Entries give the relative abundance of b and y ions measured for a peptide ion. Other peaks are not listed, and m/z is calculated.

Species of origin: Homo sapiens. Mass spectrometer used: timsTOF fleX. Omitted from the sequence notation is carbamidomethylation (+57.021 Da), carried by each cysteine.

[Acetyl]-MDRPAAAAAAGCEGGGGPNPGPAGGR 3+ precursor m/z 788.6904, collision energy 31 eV
- 289.162  42 = y3
- 449.216  80 = b9 2+
- 457.252  17 = y5
- 468.736  54 = y11 2+
- 484.735  45 = b10 2+
- 514.273  49 = y6
- 611.326  100 = y7
- 613.276  21 = b5
- 670.294  45 = y15 2+
- 684.313  39 = b6
- 698.805  33 = y16 2+
- 714.803  40 = b15 2+
- 734.323  55 = y17 2+
- 743.314  48 = b16 2+
- 755.350  19 = b7
- 822.422  27 = y9
- 826.388  35 = b8
- 877.373  51 = b19 2+
- 879.443  43 = y10
- 897.425  28 = b9
- 968.462  59 = b10
- 993.486  14 = y12
- 1025.483  53 = b11
- 1050.508  17 = y13
- 1185.514  30 = b12
- 1428.599  54 = b15

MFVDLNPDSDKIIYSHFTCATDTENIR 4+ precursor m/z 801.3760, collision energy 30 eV
- 279.116  58 = b2
- 378.185  21 = b3
- 402.246  100 = y3
- 493.212  76 = b4
- 606.296  48 = b5
- 632.336  74 = y5
- 720.339  56 = b6
- 747.363  58 = y6
- 848.411  72 = y7
- 919.448  30 = y8
- 1035.010  27 = y17 2+
- 1136.039  10 = y19 2+
- 1180.526  10 = y10
- 1193.553  72 = y20 2+
- 1286.080  49 = b22 2+
- 1299.100  63 = y22 2+

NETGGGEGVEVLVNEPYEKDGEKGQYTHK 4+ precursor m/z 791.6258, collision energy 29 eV
- 244.093  23 = b2
- 791.878  100 = y13 2+
- 840.405  34 = y14 2+
- 961.948  22 = y16 2+
- 1011.482  15 = y17 2+
- 1029.448  15 = b11
- 1162.549  20 = y10

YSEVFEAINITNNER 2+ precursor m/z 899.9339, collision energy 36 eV
- 380.145  32 = b3
- 418.204  58 = y3
- 479.214  64 = b4
- 532.247  36 = y4
- 626.282  27 = b5
- 633.295  95 = y5
- 746.379  62 = y6
- 755.325  95 = b6
- 826.362  38 = b7
- 860.422  92 = y7
- 939.446  47 = b8
- 973.506  100 = y8
- 1044.543  41 = y9
- 1053.489  40 = b9
- 1166.573  42 = b10
- 1173.586  60 = y10
- 1267.620  16 = b11
- 1320.654  34 = y11
- 1419.723  31 = y12
- 1635.797  15 = y14

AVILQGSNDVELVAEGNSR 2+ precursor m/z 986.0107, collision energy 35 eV
- 262.151  87 = y2
- 284.197  69 = b3
- 433.215  57 = y4
- 525.340  97 = b5
- 562.258  54 = y5
- 582.361  33 = b6
- 633.295  81 = y6
- 732.363  82 = y7
- 783.436  55 = b8
- 845.448  100 = y8
- 898.463  56 = b9
- 974.490  37 = y9
- 997.531  50 = b10
- 1126.574  60 = b11
- 1188.585  23 = y11
- 1338.726  42 = b13
- 1574.740  46 = y15

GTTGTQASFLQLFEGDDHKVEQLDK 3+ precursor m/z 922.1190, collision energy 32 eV
- 260.124  72 = b3
- 418.193  25 = b5
- 546.252  70 = b6
- 617.289  41 = b7
- 642.315  97 = y11 2+
- 704.321  59 = b8
- 859.488  65 = y7
- 964.473  62 = b10
- 1074.534  72 = y18 2+
- 1110.053  100 = y19 2+
- 1174.082  69 = y20 2+
- 1253.116  29 = y22 2+